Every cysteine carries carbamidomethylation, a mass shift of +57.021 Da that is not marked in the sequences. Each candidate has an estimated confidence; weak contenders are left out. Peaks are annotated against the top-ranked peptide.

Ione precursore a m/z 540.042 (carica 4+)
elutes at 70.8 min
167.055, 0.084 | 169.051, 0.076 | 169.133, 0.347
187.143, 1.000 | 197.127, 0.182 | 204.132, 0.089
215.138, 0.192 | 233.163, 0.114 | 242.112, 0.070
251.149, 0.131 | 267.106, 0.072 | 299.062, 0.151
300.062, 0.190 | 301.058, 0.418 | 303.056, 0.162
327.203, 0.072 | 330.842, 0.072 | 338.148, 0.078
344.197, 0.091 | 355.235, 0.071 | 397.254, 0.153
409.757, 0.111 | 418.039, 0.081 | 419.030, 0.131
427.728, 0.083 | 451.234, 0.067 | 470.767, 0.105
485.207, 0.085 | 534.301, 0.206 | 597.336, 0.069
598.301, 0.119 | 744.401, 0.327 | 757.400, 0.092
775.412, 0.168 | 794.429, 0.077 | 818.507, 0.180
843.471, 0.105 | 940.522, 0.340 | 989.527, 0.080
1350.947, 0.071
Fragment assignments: 187.143 [a2] | 940.522 [y8] | 744.401 [y6] | 215.138 [b2] | 197.127 [b2-H2O] | 397.254 [y3] | 251.149 [LH internal] | 470.767 [y8^2] | 843.471 [y7] | 344.197 [PVF internal] | 989.527 [b10] | 338.148 [AEH internal] | 267.106 [EH internal] | 242.112 [PSG internal] | 597.336 [y5]
Peptide: TLSPLHVPSGPMPVFAEHLK, 0.90
Mods: none
Formula: C100H157N25O26S
Explained intensity: 47%
Cleavages seen: 7 of 19
Protein's organism: Nitrospira moscoviensis

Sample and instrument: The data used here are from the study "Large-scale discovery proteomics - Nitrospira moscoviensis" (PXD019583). Source species: Nitrospira moscoviensis. Recorded for this sample: run type: fraction series; strain: M-1; genome: NZ_CP011801.1; material: cells; medium: NOB mineral salts medium with nitrite; setting: membrane bioreactor, steady state; extract: soluble protein fraction, high pH reversed-phase fractionated; fraction: high pH fraction 8. Digest: trypsin. The spectra were recorded on Q Exactive.